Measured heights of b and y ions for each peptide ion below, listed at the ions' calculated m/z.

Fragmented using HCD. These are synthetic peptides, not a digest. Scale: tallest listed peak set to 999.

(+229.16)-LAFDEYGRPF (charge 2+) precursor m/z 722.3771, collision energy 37
-----
166.086(20) = y1
263.139(629) = y2
343.254(460) = b1
414.291(360) = b2
419.240(40) = y3
476.262(60) = y4
561.360(170) = b3
591.311(500) = b8++
639.325(370) = y5
639.838(70) = b9++
676.387(999) = b4
768.367(779) = y6
805.429(719) = b5
883.394(180) = y7
968.493(190) = b6
1025.514(250) = b7
1030.463(230) = y8
1101.500(509) = y9
-----

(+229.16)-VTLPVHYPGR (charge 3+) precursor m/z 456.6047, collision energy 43
-----
175.119(370) = y1
232.140(40) = y2
315.161(70) = y5++
329.193(649) = y3
329.239(400) = b1
430.286(889) = b2
492.257(370) = y4
543.370(999) = b3
629.315(240) = y5
640.423(130) = b4
728.384(40) = y6
739.492(160) = b5
825.437(40) = y7
-----

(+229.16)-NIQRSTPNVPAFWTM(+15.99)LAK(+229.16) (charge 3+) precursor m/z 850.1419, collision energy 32
-----
376.276(624) = y1
404.744(125) = y5++
447.313(874) = y2
560.397(500) = y3
570.820(500) = b8++
571.318(375) = y7++
620.354(999) = b9++
655.362(250) = y9++
668.880(250) = b10++
704.399(749) = b11++
704.897(624) = y10++
707.432(250) = y4
777.933(999) = b12++
808.480(500) = y5
828.489(500) = b5
870.973(375) = b13++
921.497(375) = b14++
929.537(125) = b6
994.559(250) = y6
1239.701(250) = b9
1309.718(125) = y9
-----

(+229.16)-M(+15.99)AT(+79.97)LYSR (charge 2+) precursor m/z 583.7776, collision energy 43
-----
175.119(999) = y1
262.151(270) = y2
377.206(120) = b1
425.214(160) = y3
448.243(40) = b2
538.298(300) = y4
-----

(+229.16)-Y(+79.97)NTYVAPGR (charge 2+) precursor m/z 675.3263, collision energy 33
-----
175.119(330) = y1
232.140(50) = y2
329.193(999) = y3
400.230(769) = y4
473.200(130) = b1
499.299(170) = y5
587.243(110) = b2
662.362(120) = y6
688.290(150) = b3
763.410(70) = y7
851.354(250) = b4
877.453(110) = y8
950.422(559) = b5
1021.459(599) = b6
1175.534(80) = b8
-----

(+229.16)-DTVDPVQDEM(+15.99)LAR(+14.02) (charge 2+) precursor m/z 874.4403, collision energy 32
-----
189.135(120) = y1
260.172(20) = y2
345.197(160) = b1
373.256(20) = y3
446.245(100) = b2
520.291(20) = y4
545.313(120) = b3
649.334(70) = y5
660.340(999) = b4
757.393(20) = b5
764.361(10) = y6
856.461(110) = b6
892.419(10) = y7
984.520(50) = b7
1088.541(240) = y9
1099.547(100) = b8
1203.567(30) = y10
1228.589(30) = b9
1375.625(10) = b10
1403.683(20) = y12
-----